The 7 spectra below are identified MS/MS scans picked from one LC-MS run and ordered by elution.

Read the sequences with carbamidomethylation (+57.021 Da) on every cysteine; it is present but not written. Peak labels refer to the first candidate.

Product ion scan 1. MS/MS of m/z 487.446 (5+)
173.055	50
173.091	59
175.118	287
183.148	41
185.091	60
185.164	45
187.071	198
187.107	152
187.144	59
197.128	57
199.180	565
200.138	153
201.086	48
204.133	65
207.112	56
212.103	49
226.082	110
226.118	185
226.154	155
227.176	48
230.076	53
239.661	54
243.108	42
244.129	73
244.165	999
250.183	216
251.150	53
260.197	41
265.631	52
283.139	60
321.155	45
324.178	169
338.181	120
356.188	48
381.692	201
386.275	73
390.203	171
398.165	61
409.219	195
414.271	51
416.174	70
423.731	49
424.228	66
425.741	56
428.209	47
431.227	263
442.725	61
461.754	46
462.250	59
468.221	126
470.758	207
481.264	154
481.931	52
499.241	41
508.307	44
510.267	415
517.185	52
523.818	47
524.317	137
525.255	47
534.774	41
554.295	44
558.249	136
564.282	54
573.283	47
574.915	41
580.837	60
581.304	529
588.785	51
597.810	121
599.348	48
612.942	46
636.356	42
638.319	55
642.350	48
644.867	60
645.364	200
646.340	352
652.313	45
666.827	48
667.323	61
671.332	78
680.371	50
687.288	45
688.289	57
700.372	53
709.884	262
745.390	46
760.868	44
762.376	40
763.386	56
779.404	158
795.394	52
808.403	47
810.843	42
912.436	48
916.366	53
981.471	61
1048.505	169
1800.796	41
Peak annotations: a2 199.180; y2-H2O 226.154; b2 227.176; y2 244.165; int. NQI 356.188; int. GDKD 416.174; y7-NH3++ 424.228; int. DPSK 428.209; y11+++ 431.227; y9++ 554.295; y10++ 597.810; y5 599.348; b6 642.350; y11++ 646.340; y13++ 760.868
Putative peptide: LLGDKDAAENDPSKDQHNQIPK
Match confidence: 90%
Likely also present: KVLHADDVATAYR (3+), giving y1 175.118; y2 338.181; y3 409.219; y4 510.267; y5 581.304; y6 680.371; b7 779.404; y7 795.394

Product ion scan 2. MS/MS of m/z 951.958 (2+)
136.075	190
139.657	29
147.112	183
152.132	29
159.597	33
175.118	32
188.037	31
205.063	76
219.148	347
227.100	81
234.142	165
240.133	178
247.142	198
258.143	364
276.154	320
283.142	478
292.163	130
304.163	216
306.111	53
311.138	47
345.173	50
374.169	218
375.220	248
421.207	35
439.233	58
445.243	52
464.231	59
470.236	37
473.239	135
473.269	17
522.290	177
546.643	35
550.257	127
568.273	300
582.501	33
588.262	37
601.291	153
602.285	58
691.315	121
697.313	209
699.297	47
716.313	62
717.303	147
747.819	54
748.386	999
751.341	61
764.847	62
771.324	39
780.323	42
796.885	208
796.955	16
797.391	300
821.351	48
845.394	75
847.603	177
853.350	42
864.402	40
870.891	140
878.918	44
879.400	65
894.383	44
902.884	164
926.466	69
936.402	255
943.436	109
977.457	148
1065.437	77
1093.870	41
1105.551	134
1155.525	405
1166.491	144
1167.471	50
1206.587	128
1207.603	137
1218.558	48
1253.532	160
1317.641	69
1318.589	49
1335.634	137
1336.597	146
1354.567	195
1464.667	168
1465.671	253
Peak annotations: immonium Y 136.075; y1 147.112; int. FV-CO 219.148; int. PE 227.100; int. FV 247.142; y2-H2O 258.143; y2 276.154; a2 283.142; int. YK 292.163; b2 311.138; int. PEF 374.169; y3 375.220; int. YKE 421.207; b3 439.233; int. PEFV 473.239; y4 522.290; b4-H2O 550.257; b4 568.273; b11++ 691.315; b5 697.313; y6 748.386; b12++ 764.847; y13++ 796.885; y13++ isotope 797.391; y7-H2O 845.394; b14++ 878.918; b7 926.466; parent-NH3++ 943.436; y8 977.457; y9 1105.551; b9 1155.525; y10 1206.587; y11-H2O 1317.641; y11 1335.634; y12 1464.667; y12 isotope 1465.671
Putative peptide: FYKEETKNDPEFVEK
Match confidence: 99%

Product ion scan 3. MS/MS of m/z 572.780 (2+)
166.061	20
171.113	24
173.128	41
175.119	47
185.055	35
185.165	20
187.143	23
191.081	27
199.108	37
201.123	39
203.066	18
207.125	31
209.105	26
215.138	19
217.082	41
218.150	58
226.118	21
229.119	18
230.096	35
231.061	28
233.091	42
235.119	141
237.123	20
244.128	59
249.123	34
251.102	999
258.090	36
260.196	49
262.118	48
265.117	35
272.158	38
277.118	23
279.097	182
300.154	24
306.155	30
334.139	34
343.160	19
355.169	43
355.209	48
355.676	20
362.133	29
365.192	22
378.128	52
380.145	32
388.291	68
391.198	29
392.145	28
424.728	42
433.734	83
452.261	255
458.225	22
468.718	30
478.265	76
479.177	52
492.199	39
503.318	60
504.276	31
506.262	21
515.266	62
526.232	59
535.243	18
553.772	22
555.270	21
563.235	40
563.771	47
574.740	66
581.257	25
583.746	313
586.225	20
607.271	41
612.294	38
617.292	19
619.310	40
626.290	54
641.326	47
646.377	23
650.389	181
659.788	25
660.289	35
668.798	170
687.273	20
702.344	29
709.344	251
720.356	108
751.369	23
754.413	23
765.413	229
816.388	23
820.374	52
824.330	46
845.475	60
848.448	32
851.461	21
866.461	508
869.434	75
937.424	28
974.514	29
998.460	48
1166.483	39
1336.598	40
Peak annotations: int. TD 217.082; int. YT-CO 237.123; int. DK 244.128; a2 251.102; y2 260.196; int. YT 265.117; b2 279.097; b3-H2O 362.133; int. DFD 378.128; b3 380.145; y3 388.291; int. FDK 391.198; y7-H2O++ 424.728; y7++ 433.734; int. TDFD 479.177; y4 503.318; y8-H2O++ 506.262; y8++ 515.266; parent-H2O++ 563.771; y5 650.389; y6 765.413; y7-H2O 848.448; y7 866.461
Putative peptide: DYTDFDKIK
Match confidence: 99%

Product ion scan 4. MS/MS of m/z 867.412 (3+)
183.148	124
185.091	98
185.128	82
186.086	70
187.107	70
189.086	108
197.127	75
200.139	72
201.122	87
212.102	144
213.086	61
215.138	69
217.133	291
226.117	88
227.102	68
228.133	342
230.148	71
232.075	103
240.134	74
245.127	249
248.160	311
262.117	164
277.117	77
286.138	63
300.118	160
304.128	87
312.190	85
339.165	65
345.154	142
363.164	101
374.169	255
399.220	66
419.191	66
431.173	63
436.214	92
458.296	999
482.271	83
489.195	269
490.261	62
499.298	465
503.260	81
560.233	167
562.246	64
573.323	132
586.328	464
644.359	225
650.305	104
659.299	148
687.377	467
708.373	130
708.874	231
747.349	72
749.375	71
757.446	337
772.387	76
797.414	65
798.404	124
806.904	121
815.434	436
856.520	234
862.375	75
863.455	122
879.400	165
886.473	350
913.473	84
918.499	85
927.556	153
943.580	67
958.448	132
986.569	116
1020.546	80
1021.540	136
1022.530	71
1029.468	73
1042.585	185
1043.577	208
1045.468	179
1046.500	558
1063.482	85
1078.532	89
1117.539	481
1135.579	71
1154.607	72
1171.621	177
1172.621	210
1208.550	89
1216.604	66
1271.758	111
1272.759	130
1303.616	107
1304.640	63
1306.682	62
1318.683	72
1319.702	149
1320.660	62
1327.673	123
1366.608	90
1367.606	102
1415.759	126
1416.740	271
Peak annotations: a2 200.139; b2 228.133; int. TSP 286.138; int. DPS 300.118; b4-NH3 339.165; int. PSYA 419.191; int. ACAQ 431.173; y4-NH3 482.271; y4 499.298; b5 503.260; y5 586.328; y6 687.377; b7-NH3 747.349; y7-NH3 798.404; y7 815.434; b8-NH3 862.375; b8 879.400; y8 886.473; b9-H2O 958.448; y9-NH3 1029.468; b10-H2O 1045.468; y9 1046.500; b10 1063.482; y10 1117.539; y11 1216.604; b13-H2O 1366.608; b13-H2O isotope 1367.606
Putative peptide: LNAGFFNDPSYASVACAQTSPNIR
Match confidence: 99%

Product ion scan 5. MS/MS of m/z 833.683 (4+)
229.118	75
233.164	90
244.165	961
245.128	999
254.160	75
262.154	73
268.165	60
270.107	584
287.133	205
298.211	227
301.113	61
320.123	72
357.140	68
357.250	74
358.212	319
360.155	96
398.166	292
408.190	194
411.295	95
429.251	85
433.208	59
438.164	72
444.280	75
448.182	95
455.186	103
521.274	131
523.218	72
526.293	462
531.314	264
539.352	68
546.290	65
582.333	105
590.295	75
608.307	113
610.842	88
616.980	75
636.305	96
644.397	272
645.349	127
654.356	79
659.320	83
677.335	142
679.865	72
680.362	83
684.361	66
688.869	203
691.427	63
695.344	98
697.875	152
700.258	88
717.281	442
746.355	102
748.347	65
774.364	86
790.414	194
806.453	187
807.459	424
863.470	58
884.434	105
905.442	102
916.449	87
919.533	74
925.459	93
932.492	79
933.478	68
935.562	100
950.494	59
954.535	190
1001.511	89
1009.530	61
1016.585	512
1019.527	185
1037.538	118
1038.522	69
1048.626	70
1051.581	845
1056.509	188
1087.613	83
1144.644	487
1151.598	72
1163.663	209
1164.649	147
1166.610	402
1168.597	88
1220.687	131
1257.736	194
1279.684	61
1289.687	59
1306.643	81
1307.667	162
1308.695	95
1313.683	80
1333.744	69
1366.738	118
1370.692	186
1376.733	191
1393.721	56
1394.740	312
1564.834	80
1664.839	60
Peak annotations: y2 244.165; b3 268.165; int. PGD 270.107; int. GDQ 301.113; int. GFD 320.123; int. SPGD 357.140; y3 357.250; int. PFL 358.212; int. FDP 360.155; int. PGDQ 398.166; int. PFY 408.190; y4 444.280; int. DQGF 448.182; int. PGDQG 455.186; int. PFYL 521.274; int. DPFY 523.218; y9++ 526.293; y5 531.314; int. PFYLS 608.307; y6 644.397; y12-NH3++ 677.335; int. PRPINL 691.427; y7 807.459; y16++ 884.434; y8 954.535; b20-NH3++ 1001.511; y9 1051.581; y10 1166.610; y11 1313.683; b12 1333.744; y12 1370.692; b15 1564.834
Putative peptide: AVPFLPRPINLDGSSPGDQGFDPFYLSSIPK
Match confidence: 85%

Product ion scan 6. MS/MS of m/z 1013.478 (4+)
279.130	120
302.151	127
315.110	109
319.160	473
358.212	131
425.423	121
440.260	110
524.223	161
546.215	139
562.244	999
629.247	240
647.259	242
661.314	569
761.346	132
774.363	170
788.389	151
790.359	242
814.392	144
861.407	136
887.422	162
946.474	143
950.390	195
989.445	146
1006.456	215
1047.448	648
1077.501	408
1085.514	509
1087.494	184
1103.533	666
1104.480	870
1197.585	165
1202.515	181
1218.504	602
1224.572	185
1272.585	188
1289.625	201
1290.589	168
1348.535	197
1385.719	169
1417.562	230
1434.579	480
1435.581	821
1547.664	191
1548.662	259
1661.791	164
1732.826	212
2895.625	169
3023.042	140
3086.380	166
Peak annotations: int. PGC 315.110; y3 319.160; int. PFI 358.212; y9++ 524.223; b6 546.215; y5 562.244; b7-H2O 629.247; b7 647.259; y6 661.314; y7 790.359; y8 950.390; y9 1047.448; b11-H2O 1085.514; b11 1103.533; y11 1218.504; b12-NH3 1272.585; b12 1289.625; y13-NH3 1417.562; y13 1434.579; y13 isotope 1435.581; y14 1547.664; y14 isotope 1548.662
Putative peptide: GTSDANTPFIVWLTGGPGCSSTLALLSENGPCEVNEDGK
Match confidence: 90%

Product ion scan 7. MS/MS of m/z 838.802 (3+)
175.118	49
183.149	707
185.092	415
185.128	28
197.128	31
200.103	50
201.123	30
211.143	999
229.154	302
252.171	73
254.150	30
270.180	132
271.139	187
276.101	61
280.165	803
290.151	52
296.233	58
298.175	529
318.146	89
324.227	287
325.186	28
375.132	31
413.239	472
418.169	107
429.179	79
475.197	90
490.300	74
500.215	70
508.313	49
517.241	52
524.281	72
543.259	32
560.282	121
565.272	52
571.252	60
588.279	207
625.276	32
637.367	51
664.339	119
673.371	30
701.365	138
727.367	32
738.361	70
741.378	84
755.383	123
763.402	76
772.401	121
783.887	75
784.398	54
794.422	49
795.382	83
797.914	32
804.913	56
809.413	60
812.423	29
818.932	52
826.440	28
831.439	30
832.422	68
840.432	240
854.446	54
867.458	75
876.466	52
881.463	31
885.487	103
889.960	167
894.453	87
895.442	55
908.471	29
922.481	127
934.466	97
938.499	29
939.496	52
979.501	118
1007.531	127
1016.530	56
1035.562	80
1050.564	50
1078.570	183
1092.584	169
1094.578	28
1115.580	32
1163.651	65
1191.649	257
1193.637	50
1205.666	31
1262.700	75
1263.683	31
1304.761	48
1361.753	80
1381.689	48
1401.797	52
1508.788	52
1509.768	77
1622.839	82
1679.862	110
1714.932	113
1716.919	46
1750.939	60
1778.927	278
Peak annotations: y2-H2O 211.143; y2 229.154; int. GVP 254.150; int. LGV 270.180; b3 271.139; y3-H2O 298.175; int. M[Oxidation]GI 318.146; int. PII 324.227; y4 413.239; b4 418.169; b5 475.197; y5-H2O 508.313; b6-CH4SO 524.281; a6 560.282; b6-NH3 571.252; b6 588.279; b7-CH4SO 637.367; a7 673.371; b7 701.365; b14++ 755.383; b8 772.401; b16-H2O++ 831.439; b16++ 840.432; b17-NH3++ 881.463; b9 885.487; b17++ 889.960; b18++ 938.499; b10 1016.530; b11 1115.580; b23-NH3++ 1191.649; b13 1381.689; b14 1509.768; b15 1622.839; b16 1679.862; b17-CH4SO 1714.932; a17 1750.939; b17 1778.927
Putative peptide: AAQM[Oxidation]GILALMVHEQLGVPIIPSLP
Match confidence: 99%

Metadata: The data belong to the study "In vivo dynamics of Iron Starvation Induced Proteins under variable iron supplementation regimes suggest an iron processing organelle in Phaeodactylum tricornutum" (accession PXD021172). organism=Phaeodactylum tricornutum. The protease here was trypsin. Data were collected on Q Exactive Plus.